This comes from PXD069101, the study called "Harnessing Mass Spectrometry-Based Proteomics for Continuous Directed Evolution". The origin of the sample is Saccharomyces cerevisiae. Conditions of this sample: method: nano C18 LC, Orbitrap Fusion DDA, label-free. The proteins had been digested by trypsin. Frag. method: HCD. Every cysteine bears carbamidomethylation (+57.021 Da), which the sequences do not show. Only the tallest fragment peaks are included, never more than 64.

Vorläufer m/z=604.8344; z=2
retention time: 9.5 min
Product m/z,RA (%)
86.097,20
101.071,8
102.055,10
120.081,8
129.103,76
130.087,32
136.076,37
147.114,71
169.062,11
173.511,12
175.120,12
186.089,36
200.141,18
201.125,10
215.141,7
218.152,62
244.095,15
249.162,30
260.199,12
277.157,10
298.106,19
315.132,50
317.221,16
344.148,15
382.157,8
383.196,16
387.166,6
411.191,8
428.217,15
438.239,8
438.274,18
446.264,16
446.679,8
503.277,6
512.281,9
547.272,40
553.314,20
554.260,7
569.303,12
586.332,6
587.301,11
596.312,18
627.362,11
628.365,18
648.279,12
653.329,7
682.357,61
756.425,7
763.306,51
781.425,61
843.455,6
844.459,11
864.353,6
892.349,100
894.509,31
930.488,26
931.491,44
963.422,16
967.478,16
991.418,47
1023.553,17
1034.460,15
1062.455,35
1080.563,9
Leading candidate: KLEGTIEYQK
How sure: probable, 90%
Runners-up: n/a
Modified residues: none
Theoretical neutral mass: 1207.6449 Da
Precursor mass error: +7.8 ppm
Matched intensity: 22%
Species: Saccharomyces cerevisiae
Order taken from the database: E3-E7, Y8-Q9
Marked peaks: 147.114 = y1+, 438.239 = y3+, 967.478 = y8+, 1080.563 = y9+, 129.103 = y1-H2O+, 130.087 = y1-NH3+, 512.281 = b5-NH3+, 596.312 = precursor-NH3++, 86.097 = imm(L/I), 101.071 = imm(Q), 102.055 = imm(E), 136.076 = imm(Y)